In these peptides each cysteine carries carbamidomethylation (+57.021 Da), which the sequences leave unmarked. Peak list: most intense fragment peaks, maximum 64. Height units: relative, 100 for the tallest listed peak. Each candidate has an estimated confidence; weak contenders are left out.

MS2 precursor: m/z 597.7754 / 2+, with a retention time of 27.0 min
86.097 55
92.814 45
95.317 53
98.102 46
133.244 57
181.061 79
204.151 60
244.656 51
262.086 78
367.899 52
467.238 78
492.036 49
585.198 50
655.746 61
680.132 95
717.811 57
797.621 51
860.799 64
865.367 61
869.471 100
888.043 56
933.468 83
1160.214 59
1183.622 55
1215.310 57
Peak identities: 933.468 -> y9 | 467.238 -> y9++ | 262.086 -> b2 +NM(ox) | 869.471 -> y9-CH4SO | 86.097 -> imm L/I
What it could be: {"NM(ox)PGAM(ox)IAMAR": "45%", "NM(ox)PGAMIAM(ox)AR": "15%", "none of these": "40%"}

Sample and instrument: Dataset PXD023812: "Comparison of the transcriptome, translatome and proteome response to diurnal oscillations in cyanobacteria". Origin (species): Synechocystis sp. PCC 6803 substr. GT-I. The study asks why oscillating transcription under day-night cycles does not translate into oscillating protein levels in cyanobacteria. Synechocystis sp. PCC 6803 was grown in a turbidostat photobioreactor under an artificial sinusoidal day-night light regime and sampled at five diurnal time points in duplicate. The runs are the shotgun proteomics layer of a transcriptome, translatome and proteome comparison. The sample: strain: PCC 6803 substrain GT-I; material: cells; medium: BG-11; setting: turbidostat photobioreactor, artificial day-night light regime, 7% CO2. Digestion: trypsin. For these measurements the instrument was Q Exactive HF and fragmentation was done by HCD.